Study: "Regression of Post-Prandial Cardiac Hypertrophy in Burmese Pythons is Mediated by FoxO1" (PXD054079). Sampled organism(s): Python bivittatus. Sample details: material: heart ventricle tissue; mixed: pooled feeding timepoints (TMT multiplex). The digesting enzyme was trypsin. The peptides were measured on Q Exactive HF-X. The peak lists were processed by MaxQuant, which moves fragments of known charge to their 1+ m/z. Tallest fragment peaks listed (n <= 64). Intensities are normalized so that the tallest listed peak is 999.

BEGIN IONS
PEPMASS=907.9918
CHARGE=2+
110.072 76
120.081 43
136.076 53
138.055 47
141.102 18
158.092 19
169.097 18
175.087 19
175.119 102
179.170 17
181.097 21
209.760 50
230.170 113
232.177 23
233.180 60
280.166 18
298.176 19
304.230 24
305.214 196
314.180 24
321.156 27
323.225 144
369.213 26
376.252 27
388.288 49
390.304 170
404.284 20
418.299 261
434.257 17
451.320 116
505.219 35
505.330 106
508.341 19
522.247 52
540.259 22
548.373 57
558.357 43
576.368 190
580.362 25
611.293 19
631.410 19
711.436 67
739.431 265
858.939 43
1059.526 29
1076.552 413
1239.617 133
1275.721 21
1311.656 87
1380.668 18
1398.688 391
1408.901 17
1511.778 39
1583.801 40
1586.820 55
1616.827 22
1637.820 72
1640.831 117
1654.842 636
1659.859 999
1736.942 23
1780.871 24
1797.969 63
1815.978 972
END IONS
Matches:
#1 (tmtpro)-ISAYPAPTVAW(ox)YR - 75%
#2 another sequence or form - 25%
Ion assignments: {"136.076": "Imm-Y", "158.092": "y1-NH3+", "175.119": "y1+", "280.166": "int(PTV-H2O)", "298.176": "int(PTV)", "305.214": "tag ion", "321.156": "y2-NH3+", "369.213": "int(APTV)", "390.304": "a1+", "418.299": "b1+", "505.330": "b2+", "522.247": "y3-H2O+", "540.259": "y3+", "548.373": "a3+", "558.357": "b3-H2O+", "576.368": "b3+", "611.293": "y4+", "711.436": "a4+", "739.431": "b4+", "1059.526": "y9-NH3+", "1076.552": "y9+", "1239.617": "y10+", "1275.721": "b10+", "1380.668": "y12-NH3+"}